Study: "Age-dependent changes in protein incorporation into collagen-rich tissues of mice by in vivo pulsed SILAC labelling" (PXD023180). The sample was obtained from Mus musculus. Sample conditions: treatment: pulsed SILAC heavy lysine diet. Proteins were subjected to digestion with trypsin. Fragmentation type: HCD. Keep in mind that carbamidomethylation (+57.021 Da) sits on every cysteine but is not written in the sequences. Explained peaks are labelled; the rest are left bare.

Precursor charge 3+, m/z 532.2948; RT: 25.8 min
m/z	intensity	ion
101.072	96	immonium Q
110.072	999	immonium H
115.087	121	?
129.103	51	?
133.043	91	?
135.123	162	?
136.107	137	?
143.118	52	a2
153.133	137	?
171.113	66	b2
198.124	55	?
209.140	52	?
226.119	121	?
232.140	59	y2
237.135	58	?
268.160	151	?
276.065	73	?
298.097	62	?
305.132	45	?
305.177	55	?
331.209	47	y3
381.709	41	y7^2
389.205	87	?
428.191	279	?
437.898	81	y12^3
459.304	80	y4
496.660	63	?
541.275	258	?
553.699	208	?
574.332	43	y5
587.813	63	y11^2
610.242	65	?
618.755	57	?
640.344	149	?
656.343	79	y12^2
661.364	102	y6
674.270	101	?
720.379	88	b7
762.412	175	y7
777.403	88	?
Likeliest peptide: VALHGNQITSDKVGR
Reliability: secure
Mods: none
Molecular formula: C67H115N23O22
Mass error: +2.4 ppm
Explained intensity: 43%
Cleavages seen: 10 of 14
From protein: Fibromodulin (Fmod, P50608)
Species: Mus musculus
Observed mass: 1593.863 Da
Specificity: one end was not made by the enzyme
Order not shown by the fragments: V1-A2, G5-Q7, G14-R15